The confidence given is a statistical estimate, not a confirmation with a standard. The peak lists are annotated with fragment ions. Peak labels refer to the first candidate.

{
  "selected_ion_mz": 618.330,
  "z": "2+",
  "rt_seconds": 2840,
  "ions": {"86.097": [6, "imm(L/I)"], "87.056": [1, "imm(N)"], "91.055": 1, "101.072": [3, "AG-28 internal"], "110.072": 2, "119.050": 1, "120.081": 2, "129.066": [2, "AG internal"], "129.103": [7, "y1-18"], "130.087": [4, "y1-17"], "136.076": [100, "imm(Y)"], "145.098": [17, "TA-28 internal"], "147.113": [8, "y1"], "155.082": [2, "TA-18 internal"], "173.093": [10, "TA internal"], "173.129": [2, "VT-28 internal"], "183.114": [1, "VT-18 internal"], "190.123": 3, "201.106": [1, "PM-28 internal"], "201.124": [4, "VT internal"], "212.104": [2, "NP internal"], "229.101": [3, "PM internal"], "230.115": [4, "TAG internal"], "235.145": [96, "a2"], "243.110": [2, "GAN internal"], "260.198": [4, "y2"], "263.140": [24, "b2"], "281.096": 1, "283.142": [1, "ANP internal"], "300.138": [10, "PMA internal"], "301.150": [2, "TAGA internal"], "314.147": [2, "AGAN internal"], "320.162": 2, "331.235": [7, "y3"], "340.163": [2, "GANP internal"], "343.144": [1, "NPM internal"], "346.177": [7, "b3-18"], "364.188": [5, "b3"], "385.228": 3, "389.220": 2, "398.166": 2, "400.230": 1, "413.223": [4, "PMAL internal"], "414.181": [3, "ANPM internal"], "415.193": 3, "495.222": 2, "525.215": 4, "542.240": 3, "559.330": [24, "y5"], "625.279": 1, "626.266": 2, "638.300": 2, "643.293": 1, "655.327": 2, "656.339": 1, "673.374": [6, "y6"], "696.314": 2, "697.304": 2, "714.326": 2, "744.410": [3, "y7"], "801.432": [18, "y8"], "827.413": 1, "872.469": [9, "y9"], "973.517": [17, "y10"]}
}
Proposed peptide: YVTAGANPMALK [confident]
PTMs: none; Elemental formula: C55H90N14O16S; Calculated mass: 1234.6380 Da; Intensity explained: 90%

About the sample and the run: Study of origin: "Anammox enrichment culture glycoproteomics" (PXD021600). Species listed for the study: Candidatus Kuenenia stuttgartensis and Candidatus Brocadia sapporoensis. Bead-beating lysis, TCA precipitation, reduction/alkylation, trypsin digestion, HLB desalting, optional ZIC glycopeptide enrichment or in-gel digestion; nanoLC C18 on Q Exactive Plus, DDA top10 (MS2 17K or 140K resolution). Sample details: material: enrichment culture biomass. The digest was prepared with trypsin. Dissociation method: HCD.